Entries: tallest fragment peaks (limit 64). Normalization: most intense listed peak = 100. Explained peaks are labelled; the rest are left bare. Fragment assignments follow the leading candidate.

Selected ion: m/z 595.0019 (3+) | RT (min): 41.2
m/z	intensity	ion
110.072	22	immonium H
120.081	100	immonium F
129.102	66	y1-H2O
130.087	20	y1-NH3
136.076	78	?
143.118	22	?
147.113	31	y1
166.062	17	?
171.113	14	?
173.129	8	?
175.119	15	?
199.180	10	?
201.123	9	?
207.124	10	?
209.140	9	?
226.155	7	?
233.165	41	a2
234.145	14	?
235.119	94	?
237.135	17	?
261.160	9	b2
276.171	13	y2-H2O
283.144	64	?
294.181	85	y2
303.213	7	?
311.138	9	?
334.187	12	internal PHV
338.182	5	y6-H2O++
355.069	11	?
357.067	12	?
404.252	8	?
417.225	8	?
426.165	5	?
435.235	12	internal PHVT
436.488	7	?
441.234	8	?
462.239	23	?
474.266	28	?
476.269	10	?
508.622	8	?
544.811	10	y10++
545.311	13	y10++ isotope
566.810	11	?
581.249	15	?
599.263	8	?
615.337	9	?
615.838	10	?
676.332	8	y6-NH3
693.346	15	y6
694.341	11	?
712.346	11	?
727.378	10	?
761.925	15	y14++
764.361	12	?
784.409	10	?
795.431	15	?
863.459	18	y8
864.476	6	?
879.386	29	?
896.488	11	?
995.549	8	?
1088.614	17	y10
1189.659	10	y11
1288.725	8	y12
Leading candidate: LFPHVTPKGINGIDFK (99%)
Modified residues: none; Backbone bonds with an ion: 8 of 15; Source protein: Ceramide transfer protein (CERT1, Q9Y5P4); Protein positions: 227-242; Species: Homo sapiens; Residues whose order the peaks leave open: L1-F2, P3-H4, P7-K8, G9-I10, N11-D14

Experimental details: The sample was prepared from Homo sapiens. Cleavage enzyme: trypsin. Which fragmentation method? HCD.